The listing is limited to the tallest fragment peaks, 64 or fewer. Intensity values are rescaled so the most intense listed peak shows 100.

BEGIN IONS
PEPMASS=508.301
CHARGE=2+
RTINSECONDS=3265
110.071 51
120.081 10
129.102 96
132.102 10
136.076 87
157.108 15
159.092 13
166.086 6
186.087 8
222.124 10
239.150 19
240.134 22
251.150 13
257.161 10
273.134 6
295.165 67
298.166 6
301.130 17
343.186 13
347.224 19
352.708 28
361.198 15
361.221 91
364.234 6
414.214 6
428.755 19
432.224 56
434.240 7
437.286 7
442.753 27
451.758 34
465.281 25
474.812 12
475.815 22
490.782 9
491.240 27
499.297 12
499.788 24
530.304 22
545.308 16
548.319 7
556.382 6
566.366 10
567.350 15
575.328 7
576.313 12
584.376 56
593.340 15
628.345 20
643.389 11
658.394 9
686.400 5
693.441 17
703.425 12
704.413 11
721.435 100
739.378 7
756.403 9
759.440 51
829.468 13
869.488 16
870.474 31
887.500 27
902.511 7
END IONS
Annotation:
132.102 y1 +I
295.165 y2 +Y
432.224 y3 +H
545.308 y4 +L
658.394 y5 +L
759.440 y6 +T
887.500 y7 +Q
257.161 b2 +KQ
584.376 b5 +TLL
721.435 b6 +H
361.221 b6^2
442.753 b7^2 +Y
414.214 y3-H2O
869.488 y7-H2O
870.474 y7-NH3
239.150 b2-H2O
240.134 b2-NH3
566.366 b5-H2O
567.350 b5-NH3
703.425 b6-H2O
704.413 b6-NH3
352.708 b6-NH3^2
434.240 b7-NH3^2
556.382 a5
693.441 a6
499.297 precursor-H2O^2
499.788 precursor-NH3^2
251.150 int LH
273.134 int HY-CO
301.130 int HY
364.234 int LLH
465.281 int TLLH
110.071 immonium H
136.076 immonium Y
Likeliest peptide: KQTLLHYI
How sure: moderate, 65%
Other contenders: KQTLLHYL (very low, 35%)
The sequence fits with Ile and with Leu.
Precursor neutral mass: 1014.587 Da

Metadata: In terms of species, the sample is from Homo sapiens. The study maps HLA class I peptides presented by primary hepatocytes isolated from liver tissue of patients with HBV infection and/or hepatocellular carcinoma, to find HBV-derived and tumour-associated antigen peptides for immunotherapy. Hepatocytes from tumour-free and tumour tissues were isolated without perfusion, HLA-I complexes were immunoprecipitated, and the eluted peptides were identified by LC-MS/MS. Recorded for this sample: extract: HLA-I bound peptides (immunoprecipitation). Protease: none. Tandem mass spectra were obtained on Orbitrap Fusion Lumos by means of HCD fragmentation.